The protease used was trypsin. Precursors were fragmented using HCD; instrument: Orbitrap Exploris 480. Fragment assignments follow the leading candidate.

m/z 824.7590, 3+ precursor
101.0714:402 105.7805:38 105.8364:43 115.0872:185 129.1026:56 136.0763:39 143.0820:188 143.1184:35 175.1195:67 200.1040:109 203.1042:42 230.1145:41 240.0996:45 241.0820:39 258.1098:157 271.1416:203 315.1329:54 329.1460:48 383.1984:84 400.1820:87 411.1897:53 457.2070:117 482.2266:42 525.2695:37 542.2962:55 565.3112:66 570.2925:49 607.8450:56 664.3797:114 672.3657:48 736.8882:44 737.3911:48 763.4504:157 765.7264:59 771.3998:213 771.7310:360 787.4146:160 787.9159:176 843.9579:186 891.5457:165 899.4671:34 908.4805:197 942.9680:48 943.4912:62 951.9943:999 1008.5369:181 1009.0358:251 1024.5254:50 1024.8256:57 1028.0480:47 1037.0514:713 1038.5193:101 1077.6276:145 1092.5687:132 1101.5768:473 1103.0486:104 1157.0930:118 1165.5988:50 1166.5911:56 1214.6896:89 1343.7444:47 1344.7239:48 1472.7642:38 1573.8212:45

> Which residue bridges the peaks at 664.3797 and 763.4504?
Difference 99.0707, in line with valine (V) (residue mass 99.0684).

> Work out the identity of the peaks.
Imm-Q (101.0714); a(2) (115.0872); Imm-Y (136.0763); b(2) (143.0820); y(1) (175.1195); internal AQ (200.1040); internal QE-CO (230.1145); internal QE-H2O (240.0996); internal QE (258.1098); b(3) (271.1416); internal QEG (315.1329); internal AQE (329.1460); b(4) (400.1820); b(5) (457.2070); a(6) (542.2962); y(4) (565.3112); b(6) (570.2925); y(9)²⁺ (607.8450); y(5) (664.3797); y(10)²⁺ (672.3657); y(11)²⁺ (736.8882); y(11)²⁺ 13C (737.3911); y(6) (763.4504); y(12)²⁺ (787.4146); y(12)²⁺ 13C (787.9159); y(13)²⁺ (843.9579); y(7) (891.5457); y(14)-H2O²⁺ (899.4671); y(14)²⁺ (908.4805); y(15)-NH3²⁺ (943.4912); y(15)²⁺ (951.9943); y(16)²⁺ (1008.5369); y(16)²⁺ 13C (1009.0358); y(17)-H2O²⁺ (1028.0480); y(17)²⁺ (1037.0514); y(8) (1077.6276); y(18)-H2O²⁺ (1092.5687); y(18)²⁺ (1101.5768); y(19)-NH3²⁺ (1157.0930); y(19)²⁺ (1165.5988); y(9) (1214.6896); y(10) (1343.7444); y(11) (1472.7642); y(12) (1573.8212)

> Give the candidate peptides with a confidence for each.
AAQEGISELTEEHWKVVNYLR
Certainty: 99%